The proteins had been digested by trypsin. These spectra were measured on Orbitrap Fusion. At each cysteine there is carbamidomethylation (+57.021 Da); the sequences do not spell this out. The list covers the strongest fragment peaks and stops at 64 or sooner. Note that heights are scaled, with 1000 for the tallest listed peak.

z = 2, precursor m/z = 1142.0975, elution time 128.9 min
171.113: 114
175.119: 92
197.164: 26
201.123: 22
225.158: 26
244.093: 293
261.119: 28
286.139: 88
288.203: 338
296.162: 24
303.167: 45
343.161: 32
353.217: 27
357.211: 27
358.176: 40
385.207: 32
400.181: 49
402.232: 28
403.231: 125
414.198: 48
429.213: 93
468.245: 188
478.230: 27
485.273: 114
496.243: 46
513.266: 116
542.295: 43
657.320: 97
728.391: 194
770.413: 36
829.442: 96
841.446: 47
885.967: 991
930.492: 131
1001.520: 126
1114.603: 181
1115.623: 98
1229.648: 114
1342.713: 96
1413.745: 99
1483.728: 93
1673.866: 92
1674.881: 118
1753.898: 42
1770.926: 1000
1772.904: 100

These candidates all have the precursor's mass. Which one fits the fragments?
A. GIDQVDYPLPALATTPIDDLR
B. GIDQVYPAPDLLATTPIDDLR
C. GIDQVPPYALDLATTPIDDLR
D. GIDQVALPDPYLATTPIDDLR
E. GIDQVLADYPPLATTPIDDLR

GIDQVPPYALDLATTPIDDLR, choice C. b and y ion matches: 14 for A, 15 for B, 18 for C, 14 for D and 14 for E.

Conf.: high, 99%
Ions assigned: 175.119 [y1], 288.203 [y2], 403.231 [y3], 728.391 [y6], 829.442 [y7], 930.492 [y8], 1001.520 [y9], 1114.603 [y10], 1229.648 [y11], 1342.713 [y12], 1413.745 [y13], 1673.866 [y15], 1770.926 [y16], 885.967 [y16++], 171.113 [b2], 286.139 [b3], 414.198 [b4], 513.266 [b5], 1753.898 [y16-NH3], 496.243 [b5-NH3], 485.273 [a5], 244.093 [internal DQ], 343.161 [internal DQV], 358.176 [internal PPY], 429.213 [internal PPYA], 542.295 [internal PPYAL], 657.320 [internal PPYALD], 1674.881 [y15 13C]